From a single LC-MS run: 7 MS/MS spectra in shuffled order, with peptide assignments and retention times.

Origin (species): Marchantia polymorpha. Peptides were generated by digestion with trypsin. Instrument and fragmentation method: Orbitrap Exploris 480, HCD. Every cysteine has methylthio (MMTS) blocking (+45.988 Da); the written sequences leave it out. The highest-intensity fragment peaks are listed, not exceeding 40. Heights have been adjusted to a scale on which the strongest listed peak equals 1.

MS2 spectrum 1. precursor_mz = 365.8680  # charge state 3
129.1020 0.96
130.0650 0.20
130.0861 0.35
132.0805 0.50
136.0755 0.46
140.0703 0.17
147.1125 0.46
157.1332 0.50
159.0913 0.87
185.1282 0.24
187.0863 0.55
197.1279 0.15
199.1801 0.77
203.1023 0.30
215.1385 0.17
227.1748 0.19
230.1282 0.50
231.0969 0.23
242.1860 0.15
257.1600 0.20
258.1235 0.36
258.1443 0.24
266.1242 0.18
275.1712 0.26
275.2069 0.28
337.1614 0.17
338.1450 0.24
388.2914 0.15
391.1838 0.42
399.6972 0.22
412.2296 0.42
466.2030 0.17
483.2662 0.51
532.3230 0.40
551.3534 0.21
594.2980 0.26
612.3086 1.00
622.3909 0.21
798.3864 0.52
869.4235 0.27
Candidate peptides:
1. ILAWEAHQK [99%]
Peak identities: 129.1020 [y1-H2O] | 130.0861 [y1-NH3] | 147.1125 [y1] | 157.1332 [internal LA-CO] | 159.0913 [imm W] | 185.1282 [internal LA] | 199.1801 [a2] | 227.1748 [b2] | 230.1282 [internal AW-CO] | 257.1600 [y2-H2O] | 258.1235 [internal AW] | 258.1443 [y2-NH3] | 266.1242 [internal HQ] | 275.1712 [y2] | 337.1614 [internal AHQ] | 338.1450 [internal EAH] | 391.1838 [y6-NH3²⁺] | 399.6972 [y6²⁺] | 412.2296 [y3] | 466.2030 [internal EAHQ] | 483.2662 [y4] | 594.2980 [y5-H2O] | 612.3086 [y5] | 798.3864 [y6] | 869.4235 [y7]
Retention time: 42.8 min

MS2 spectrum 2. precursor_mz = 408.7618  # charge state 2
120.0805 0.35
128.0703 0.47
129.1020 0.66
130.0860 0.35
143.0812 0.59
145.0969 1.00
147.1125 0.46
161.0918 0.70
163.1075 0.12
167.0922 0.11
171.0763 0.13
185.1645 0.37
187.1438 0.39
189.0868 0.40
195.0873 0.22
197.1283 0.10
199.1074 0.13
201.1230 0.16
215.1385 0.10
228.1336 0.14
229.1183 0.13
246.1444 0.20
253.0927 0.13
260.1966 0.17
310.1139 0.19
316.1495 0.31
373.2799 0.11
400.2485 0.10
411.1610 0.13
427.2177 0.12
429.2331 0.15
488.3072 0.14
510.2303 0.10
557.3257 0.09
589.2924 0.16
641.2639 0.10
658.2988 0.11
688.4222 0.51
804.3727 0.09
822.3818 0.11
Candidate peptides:
1. KSIDLLK [99%]
Peak identities: 129.1020 [y1-H2O] | 130.0860 [y1-NH3] | 147.1125 [y1] | 199.1074 [b2-NH3] | 260.1966 [y2] | 316.1495 [internal SID] | 373.2799 [y3] | 400.2485 [prec-NH3²⁺] | 427.2177 [b4-NH3] | 429.2331 [internal SIDL] | 488.3072 [y4] | 557.3257 [b5] | 688.4222 [y6]
Retention time: 38.6 min

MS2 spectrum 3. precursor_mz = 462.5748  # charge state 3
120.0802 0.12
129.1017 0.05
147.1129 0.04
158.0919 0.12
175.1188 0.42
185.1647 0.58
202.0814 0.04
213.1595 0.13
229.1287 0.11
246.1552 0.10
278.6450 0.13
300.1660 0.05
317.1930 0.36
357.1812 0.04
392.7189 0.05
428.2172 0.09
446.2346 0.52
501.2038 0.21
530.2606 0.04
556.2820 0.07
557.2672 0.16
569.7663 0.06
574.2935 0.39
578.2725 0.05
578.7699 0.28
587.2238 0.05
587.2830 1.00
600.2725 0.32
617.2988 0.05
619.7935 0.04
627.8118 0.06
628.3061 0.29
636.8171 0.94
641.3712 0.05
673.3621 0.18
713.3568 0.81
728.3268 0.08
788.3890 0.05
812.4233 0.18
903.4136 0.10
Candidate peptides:
1. IVNRDDVQEAAR [99%]
Peak identities: 158.0919 [y1-NH3] | 175.1188 [y1] | 185.1647 [a2] | 213.1595 [b2] | 229.1287 [y2-NH3] | 246.1552 [y2] | 278.6450 [y5-H2O²⁺] | 300.1660 [y3-NH3] | 317.1930 [y3] | 357.1812 [b6²⁺] | 446.2346 [y4] | 501.2038 [internal NRDD] | 530.2606 [y9²⁺] | 556.2820 [y5-H2O] | 557.2672 [y5-NH3] | 574.2935 [y5] | 578.2725 [y10-H2O²⁺] | 578.7699 [y10-NH3²⁺] | 587.2830 [y10²⁺] | 627.8118 [y11-H2O²⁺] | 628.3061 [y11-NH3²⁺] | 636.8171 [y11²⁺] | 673.3621 [y6] | 713.3568 [b6] | 788.3890 [y7] | 812.4233 [b7] | 903.4136 [y8]
Retention time: 31.2 min

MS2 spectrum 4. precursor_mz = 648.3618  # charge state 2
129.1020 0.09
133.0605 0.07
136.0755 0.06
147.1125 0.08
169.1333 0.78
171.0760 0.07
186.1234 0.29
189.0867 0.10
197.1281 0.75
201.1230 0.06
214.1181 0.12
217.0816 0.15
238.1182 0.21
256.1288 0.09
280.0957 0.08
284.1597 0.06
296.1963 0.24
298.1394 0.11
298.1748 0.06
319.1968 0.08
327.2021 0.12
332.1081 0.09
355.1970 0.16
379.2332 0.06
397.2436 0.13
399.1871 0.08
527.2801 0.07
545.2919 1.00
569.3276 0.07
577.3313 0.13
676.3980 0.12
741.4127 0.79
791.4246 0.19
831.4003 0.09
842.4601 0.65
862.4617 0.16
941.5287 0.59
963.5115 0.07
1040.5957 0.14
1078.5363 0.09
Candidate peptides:
1. ASPVVTPVPEATK [99%]
Peak identities: 129.1020 [y1-H2O] | 147.1125 [y1] | 169.1333 [internal PV-CO] | 197.1281 [internal PV] | 201.1230 [internal VT] | 238.1182 [b3-H2O] | 256.1288 [b3] | 284.1597 [internal SPV] | 296.1963 [internal PVV] | 298.1394 [internal PEA] | 298.1748 [internal VTP] | 319.1968 [y3] | 327.2021 [a4] | 355.1970 [b4] | 397.2436 [internal PVVT] | 399.1871 [internal PEAT] | 527.2801 [y5-H2O] | 545.2919 [y5] | 569.3276 [y11²⁺] | 741.4127 [y7] | 842.4601 [y8] | 941.5287 [y9] | 1040.5957 [y10]
Probable co-eluting peptide: TDDTADVTTLSR (2+, m/z 647.81): 217.0816 [b2] | 332.1081 [b3] | 577.3313 [y5] | 676.3980 [y6] | 791.4246 [y7] | 862.4617 [y8] | 963.5115 [y9] | 1078.5363 [y10]
Retention time: 50.6 min

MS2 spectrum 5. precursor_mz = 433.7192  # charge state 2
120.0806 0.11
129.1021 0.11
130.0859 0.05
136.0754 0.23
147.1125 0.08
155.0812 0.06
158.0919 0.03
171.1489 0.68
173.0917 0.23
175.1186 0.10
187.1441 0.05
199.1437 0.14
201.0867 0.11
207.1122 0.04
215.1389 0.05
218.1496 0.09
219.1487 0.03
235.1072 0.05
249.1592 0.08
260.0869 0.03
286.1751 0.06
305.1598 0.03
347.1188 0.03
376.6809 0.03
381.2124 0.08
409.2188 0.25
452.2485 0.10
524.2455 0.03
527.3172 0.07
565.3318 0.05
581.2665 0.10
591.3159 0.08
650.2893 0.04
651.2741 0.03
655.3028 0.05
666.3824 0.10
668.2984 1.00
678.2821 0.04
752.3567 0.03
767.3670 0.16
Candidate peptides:
1. VVSGDSFR [99%]
Peak identities: 120.0806 [imm F] | 158.0919 [y1-NH3] | 171.1489 [a2] | 175.1186 [y1] | 199.1437 [b2] | 207.1122 [internal SF-CO] | 235.1072 [internal SF] | 260.0869 [internal SGD] | 286.1751 [b3] | 305.1598 [y2-NH3] | 347.1188 [internal SGDS] | 409.2188 [y3] | 524.2455 [y4] | 581.2665 [y5] | 650.2893 [y6-H2O] | 651.2741 [y6-NH3] | 668.2984 [y6] | 767.3670 [y7]
Retention time: 35.7 min

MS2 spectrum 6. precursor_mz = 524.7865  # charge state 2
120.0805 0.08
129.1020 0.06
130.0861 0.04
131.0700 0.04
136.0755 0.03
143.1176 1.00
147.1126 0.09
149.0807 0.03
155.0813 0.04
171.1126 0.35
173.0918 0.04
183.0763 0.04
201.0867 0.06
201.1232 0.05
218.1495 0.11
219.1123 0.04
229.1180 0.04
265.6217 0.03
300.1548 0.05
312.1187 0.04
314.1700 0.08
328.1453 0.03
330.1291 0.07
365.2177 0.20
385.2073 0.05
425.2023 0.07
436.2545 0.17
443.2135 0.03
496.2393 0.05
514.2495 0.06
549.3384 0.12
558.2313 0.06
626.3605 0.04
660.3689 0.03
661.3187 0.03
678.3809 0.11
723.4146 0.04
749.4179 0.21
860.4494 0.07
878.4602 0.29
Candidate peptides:
1. AVEAELAFAK [99%]
Peak identities: 120.0805 [imm F] | 129.1020 [y1-H2O] | 130.0861 [y1-NH3] | 143.1176 [a2] | 147.1126 [y1] | 171.1126 [b2] | 173.0918 [internal EA-CO] | 183.0763 [internal EA-H2O] | 201.0867 [internal EA] | 201.1232 [y2-NH3] | 218.1495 [y2] | 219.1123 [internal AF] | 229.1180 [internal VE] | 300.1548 [b3] | 312.1187 [internal EAE-H2O] | 314.1700 [internal AEL] | 330.1291 [internal EAE] | 365.2177 [y3] | 385.2073 [internal AELA] | 436.2545 [y4] | 443.2135 [internal EAEL] | 549.3384 [y5] | 660.3689 [y6-H2O] | 678.3809 [y6] | 749.4179 [y7] | 860.4494 [y8-H2O] | 878.4602 [y8]
Retention time: 65.9 min

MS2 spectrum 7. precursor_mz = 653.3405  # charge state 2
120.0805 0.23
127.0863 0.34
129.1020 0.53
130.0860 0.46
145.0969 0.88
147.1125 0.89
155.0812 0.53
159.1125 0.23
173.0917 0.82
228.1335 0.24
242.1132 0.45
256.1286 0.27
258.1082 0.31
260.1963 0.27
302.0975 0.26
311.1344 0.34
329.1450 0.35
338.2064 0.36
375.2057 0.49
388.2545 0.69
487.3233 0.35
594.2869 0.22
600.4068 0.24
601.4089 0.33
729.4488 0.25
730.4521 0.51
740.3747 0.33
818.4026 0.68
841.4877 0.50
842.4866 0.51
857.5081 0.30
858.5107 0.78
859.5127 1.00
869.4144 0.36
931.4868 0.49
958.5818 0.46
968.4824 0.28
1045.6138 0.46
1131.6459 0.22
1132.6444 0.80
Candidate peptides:
1. [Gln->pyro-Glu]-QLIVEHDLPMK [90%]
Peak identities: 129.1020 [y1-H2O] | 130.0860 [y1-NH3] | 147.1125 [y1] | 338.2064 [b3] | 375.2057 [y3] | 740.3747 [y6] | 818.4026 [b7] | 869.4144 [y7] | 931.4868 [b8] | 968.4824 [y8]
Probable co-eluting peptide: ATSSVQELVGALK (2+, m/z 651.87): 173.0917 [b2] | 260.1963 [y2] | 388.2545 [y4] | 487.3233 [y5] | 600.4068 [y6] | 729.4488 [y7] | 857.5081 [y8]
Retention time: 86.0 min